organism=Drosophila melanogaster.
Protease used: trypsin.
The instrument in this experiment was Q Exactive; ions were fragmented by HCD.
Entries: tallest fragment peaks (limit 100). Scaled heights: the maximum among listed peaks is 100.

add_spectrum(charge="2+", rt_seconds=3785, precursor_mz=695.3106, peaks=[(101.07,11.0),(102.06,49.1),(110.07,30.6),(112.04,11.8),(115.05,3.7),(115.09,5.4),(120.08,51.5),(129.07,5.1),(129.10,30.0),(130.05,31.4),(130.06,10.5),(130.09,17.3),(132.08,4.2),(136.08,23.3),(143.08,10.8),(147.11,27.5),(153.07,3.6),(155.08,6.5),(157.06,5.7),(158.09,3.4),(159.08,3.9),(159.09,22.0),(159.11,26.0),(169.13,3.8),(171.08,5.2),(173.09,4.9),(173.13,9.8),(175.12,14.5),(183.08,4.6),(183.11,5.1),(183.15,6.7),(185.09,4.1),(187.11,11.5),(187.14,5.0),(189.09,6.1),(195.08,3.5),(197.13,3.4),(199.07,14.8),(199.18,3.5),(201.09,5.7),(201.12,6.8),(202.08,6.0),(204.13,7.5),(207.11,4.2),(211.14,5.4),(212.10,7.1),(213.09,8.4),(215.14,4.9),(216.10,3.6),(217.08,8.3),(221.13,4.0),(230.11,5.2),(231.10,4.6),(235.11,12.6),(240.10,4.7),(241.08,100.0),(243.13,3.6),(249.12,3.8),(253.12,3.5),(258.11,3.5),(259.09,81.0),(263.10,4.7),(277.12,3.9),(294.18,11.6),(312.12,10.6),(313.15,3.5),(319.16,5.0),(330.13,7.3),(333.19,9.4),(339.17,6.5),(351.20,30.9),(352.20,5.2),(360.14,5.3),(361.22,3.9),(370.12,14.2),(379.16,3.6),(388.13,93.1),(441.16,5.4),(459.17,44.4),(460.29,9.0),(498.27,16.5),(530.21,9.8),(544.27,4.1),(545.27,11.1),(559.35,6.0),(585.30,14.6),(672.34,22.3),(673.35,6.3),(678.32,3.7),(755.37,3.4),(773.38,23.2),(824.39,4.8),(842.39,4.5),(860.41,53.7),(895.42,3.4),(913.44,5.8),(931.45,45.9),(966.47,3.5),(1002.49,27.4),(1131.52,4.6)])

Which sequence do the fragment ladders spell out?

A neutral mass of 1388.607 Da follows from the precursor at m/z 695.3106 with charge 2+.

The y-ion series, read from the C-terminus, with a start of 19.018 (water plus a proton):
y1 147.11: +128.09 = K
y2 294.18: +147.07 = F
y3 351.20: +57.02 = G
y4 498.27: +147.07 = F
y5 585.30: +87.03 = S
y6 672.34: +87.04 = S
y7 773.38: +101.04 = T
y8 860.41: +87.03 = S
y9 931.45: +71.04 = A
y10 1002.49: +71.04 = A
Going from the last y ion to the whole peptide (MH+): 387.12 = residues not identified by this step

b series, read from the N-terminus, beginning at a proton (1.007):
b1 130.05: +129.04 = a gap consistent with E
b2 259.09: +129.04 = E
b3 388.13: +129.04 = E
b4 459.17: +71.04 = A
b5 530.21: +71.04 = A

So far the sequence reads [gap 129.04]EEAASTSSFGFK, with masses in place of the unread parts.

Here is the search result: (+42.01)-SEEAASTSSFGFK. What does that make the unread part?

Gap 129.04 -> (+42.01)-S (129.043)
Calculated mass 1388.610 Da; observed 1388.607 Da.

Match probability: 0.99
Labelled peaks: a1+ = 102.06; AA-CO internal = 115.09; Imm-F = 120.08; y1-H2O+ = 129.10; b1+ = 130.05; y1-NH3+ = 130.09; AA internal = 143.08; y1+ = 147.11; AS internal = 159.08; ST-H2O internal = 171.08; EA-CO internal = 173.09; EA-H2O internal = 183.08; ST internal = 189.09; EA internal = 201.09; SF-CO internal = 207.11; AAS-H2O internal = 212.10; AAS internal = 230.11; a2+ = 231.10; SF internal = 235.11; b2-H2O+ = 241.08; b2+ = 259.09; y2+ = 294.18; EEA-H2O internal = 312.12; EEA internal = 330.13; y3+ = 351.20; a3+ = 360.14; b3-H2O+ = 370.12; SSFG internal = 379.16; b3+ = 388.13; b4-H2O+ = 441.16; b4+ = 459.17; y4+ = 498.27; b5+ = 530.21; y5+ = 585.30; y6+ = 672.34; y7-H2O+ = 755.37; y7+ = 773.38; y8+ = 860.41; y9-H2O+ = 913.44; y9+ = 931.45; y10+ = 1002.49